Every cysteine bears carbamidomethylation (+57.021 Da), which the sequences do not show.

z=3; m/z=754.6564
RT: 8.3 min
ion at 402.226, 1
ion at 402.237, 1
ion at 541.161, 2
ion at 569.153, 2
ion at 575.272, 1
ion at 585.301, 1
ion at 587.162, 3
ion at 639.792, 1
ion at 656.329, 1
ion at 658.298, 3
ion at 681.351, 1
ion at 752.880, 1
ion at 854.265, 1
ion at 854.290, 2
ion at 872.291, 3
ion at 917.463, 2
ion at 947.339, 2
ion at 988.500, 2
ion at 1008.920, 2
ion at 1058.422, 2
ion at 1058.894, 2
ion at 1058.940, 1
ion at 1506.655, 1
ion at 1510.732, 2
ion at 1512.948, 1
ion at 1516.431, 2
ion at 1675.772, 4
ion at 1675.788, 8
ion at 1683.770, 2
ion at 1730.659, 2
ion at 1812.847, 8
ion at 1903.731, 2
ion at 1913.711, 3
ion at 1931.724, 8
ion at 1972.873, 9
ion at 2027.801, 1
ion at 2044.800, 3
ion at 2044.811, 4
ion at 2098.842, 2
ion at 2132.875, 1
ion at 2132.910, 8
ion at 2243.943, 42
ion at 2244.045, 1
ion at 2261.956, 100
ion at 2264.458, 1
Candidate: ECCHGDLLECADDRAELAK (prob. 99%)
Modified residues: only the fixed ones | Formula: C89H144N28O35S3 | Explained intensity: 66% | Bonds covered: 10 of 18
Peak labels:
| m/z | ion |
|---|---|
| 917.46 | y8 |
| 988.50 | y9 |
| 1675.79 | y15 |
| 1812.85 | y16 |
| 1972.87 | y17 |
| 658.30 | y17(3+) |
| 2132.91 | y18 |
| 587.16 | b4 |
| 872.29 | b7 |
| 1931.72 | b16 |
| 2044.81 | b17 |
| 1058.42 | b18(2+) |
| 569.15 | b4-H2O |
| 854.29 | b7-H2O |
| 1913.71 | b16-H2O |
| 2027.80 | b17-NH3 |
| 1903.73 | a16 |
| 2261.96 | parent |

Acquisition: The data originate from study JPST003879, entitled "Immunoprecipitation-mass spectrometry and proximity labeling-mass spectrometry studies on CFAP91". In terms of species, the sample is from Mus musculus. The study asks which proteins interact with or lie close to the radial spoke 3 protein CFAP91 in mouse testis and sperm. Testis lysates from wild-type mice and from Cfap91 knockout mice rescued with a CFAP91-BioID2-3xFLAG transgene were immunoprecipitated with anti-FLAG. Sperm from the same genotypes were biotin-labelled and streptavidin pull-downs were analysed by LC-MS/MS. The sample: method: nanoLC-MS/MS, timsTOF Pro. Enzyme: trypsin.